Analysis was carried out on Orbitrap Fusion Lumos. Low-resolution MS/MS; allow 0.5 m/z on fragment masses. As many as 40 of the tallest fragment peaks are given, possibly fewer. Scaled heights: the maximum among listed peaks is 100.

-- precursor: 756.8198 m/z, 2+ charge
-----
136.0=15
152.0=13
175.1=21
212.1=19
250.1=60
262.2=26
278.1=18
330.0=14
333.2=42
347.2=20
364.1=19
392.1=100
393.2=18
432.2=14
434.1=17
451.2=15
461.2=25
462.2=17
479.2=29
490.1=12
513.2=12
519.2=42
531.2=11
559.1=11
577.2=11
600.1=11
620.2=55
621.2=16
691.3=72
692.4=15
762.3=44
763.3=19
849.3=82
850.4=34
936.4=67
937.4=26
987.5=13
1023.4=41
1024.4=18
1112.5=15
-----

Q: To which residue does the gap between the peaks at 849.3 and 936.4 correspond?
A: Here the gap is 87.1, a match for serine (S) with its residue mass of 87.0.

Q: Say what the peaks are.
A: {"175.1": "y(1) +R", "262.2": "y(2) +S", "333.2": "y(3) +A", "432.2": "y(4) +V", "519.2": "y(5) +S", "620.2": "y(6) +T", "691.3": "y(7) +A", "762.3": "y(8) +A", "849.3": "y(9) +S", "936.4": "y(10) +S", "1023.4": "y(11) +S", "490.1": "b(4)", "577.2": "b(5) +S", "278.1": "b(3)-H3PO4", "392.1": "b(4)-H3PO4", "479.2": "b(5)-H3PO4", "559.1": "b(5)-H2O", "393.2": "b(4)-H3PO4 13C", "621.2": "y(6) 13C", "692.4": "y(7) 13C", "763.3": "y(8) 13C", "850.4": "y(9) 13C", "937.4": "y(10) 13C", "1024.4": "y(11) 13C"}

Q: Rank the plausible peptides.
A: (pyro)-QS(ph)PNSSSAATSVASR
Probability correct: 99%

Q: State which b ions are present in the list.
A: b4 and b5.

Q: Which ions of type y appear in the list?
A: y1, y2, y3, y4, y5, y6, y7, y8, y9, y10 and y11.

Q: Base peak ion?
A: m/z 392.1 represents b(4)-H3PO4, namely the first 4 residues (QSPN), charge 1+ after loss of phosphoric acid.